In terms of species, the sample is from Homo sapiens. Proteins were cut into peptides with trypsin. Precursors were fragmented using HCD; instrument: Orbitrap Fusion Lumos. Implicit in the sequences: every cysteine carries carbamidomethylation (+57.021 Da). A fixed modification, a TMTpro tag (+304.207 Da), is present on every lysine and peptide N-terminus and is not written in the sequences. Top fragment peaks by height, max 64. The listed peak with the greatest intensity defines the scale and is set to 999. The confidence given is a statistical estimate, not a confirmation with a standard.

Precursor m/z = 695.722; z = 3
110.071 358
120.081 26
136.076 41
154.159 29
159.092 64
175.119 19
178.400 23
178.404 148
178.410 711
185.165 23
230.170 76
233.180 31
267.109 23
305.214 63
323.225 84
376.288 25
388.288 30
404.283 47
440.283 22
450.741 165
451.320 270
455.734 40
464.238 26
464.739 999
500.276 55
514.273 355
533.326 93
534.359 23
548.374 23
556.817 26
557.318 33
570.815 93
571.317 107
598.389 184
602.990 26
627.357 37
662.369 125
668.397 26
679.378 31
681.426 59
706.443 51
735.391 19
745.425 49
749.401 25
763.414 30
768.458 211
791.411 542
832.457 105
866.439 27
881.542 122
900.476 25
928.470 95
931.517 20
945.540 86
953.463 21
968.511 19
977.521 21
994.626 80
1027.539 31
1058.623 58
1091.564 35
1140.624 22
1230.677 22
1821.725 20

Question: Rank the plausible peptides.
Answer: VEEEHVILSM[Oxidation]FK (very strong, 99%)

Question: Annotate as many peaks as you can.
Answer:
110.07 → imm H
120.08 → imm F
267.11 → int. EH
305.21 → intact tag
376.29 → a1
404.28 → b1
451.32 → y1
455.73 → b5-H2O++
464.74 → b5++
514.27 → b6++
533.33 → b2
570.82 → b7++
571.32 → b7++ iso1
598.39 → y2
627.36 → b8++
662.37 → b3
681.43 → y3-CH4SO
735.39 → b10-H2O++
745.43 → y3
763.41 → a4
768.46 → y4-CH4SO
791.41 → b4
832.46 → y4
881.54 → y5-CH4SO
900.48 → a5
928.47 → b5
945.54 → y5
994.63 → y6-CH4SO
1027.54 → b6
1058.62 → y6
1140.62 → b7

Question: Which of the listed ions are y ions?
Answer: y1, y2, y3, y4, y5 and y6.

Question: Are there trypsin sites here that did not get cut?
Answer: Count: 0.

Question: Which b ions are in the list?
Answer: b1, b2, b3, b4, b5, b6, b7 and b8.

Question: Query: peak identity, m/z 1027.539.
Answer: Identity of m/z 1027.539: b6 - the first 6 residues (VEEEHV), charge 1+.